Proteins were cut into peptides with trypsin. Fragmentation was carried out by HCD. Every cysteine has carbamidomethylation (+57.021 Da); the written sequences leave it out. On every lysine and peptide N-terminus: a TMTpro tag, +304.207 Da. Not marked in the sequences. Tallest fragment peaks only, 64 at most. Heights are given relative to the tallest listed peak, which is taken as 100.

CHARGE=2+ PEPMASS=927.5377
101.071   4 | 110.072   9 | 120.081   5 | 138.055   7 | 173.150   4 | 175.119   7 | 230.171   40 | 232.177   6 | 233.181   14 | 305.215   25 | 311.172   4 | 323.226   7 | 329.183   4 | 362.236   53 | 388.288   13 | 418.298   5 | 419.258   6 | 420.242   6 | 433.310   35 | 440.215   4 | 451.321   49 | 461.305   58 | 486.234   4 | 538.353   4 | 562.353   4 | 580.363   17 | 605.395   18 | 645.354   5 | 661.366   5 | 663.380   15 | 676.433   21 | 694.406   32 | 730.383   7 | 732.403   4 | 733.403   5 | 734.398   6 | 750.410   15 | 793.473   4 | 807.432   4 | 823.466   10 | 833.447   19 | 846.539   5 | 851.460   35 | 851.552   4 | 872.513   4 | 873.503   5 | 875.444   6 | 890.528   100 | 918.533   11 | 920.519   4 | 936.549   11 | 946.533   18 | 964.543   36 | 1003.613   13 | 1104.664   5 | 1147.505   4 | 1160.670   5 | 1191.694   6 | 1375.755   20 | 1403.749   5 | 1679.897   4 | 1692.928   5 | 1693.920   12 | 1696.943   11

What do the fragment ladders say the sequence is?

Precursor (2+) at m/z 927.5377: neutral mass 1853.061 Da.

y ladder (C-terminus first), start = water + proton (19.018):
y1 451.321: +432.303 = K(+304.21)
y2 580.363: +129.042 = E
y3 694.406: +114.043 = N
y4 793.473: +99.067 = V
y5 890.528: +97.055 = P
y6 1003.613: +113.085 = L/I
y7 1104.664: +101.051 = T
y8 1191.694: +87.030 = S
Remaining mass between the last y ion and MH+: 662.37 = unidentified residues

Beginning at a proton (1.007), read the b ions from the N-terminus:
b1 362.236: +361.229 = G with the terminal +304.21
b2 461.305: +99.069 = V
b? 663.380: +202.075 = a gap, perhaps A + M, or D + S
b? 750.410: +87.030 = S
b? 851.460: +101.050 = T
b? 964.543: +113.083 = L/I
b? 1160.670: +196.127 = a gap, perhaps P + V
b? 1403.749: +243.079 = a gap, perhaps D + Q, or E + N
From the last b ion to the whole peptide (MH+ - H2O): 432.31 = K(+304.21)

These steps get as far as GV[gap 202.075]STLPVNEK, leaving the gaps open. Mass does not tell L from I, so L stands for either.

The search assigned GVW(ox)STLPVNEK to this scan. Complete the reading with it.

202.075 = W(ox) (calculated 202.074)
Total: 1853.054 Da calculated, 1853.061 Da from the precursor.

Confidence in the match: 90%
Assignments: 890.528 y5; 461.305 b2; 362.236 b1; 451.321 y1; 964.543 b6; 851.460 b5; 433.310 a2; 694.406 y3; 305.215 tag ion; 1375.755 y9-H2O; 833.447 b5-H2O; 946.533 b6-H2O; 580.363 y2; 750.410 b4; 663.380 b3; 1003.613 y6; 918.533 p-H2O²⁺; 936.549 a6; 823.466 a5; 1191.694 y8; 1403.749 b10; 873.503 y5-NH3; 1160.670 b8; 1104.664 y7; 562.353 y2-H2O; 793.473 y4; 732.403 b4-H2O; 872.513 y5-H2O; 311.172 int. PVN; 440.215 int. PVNE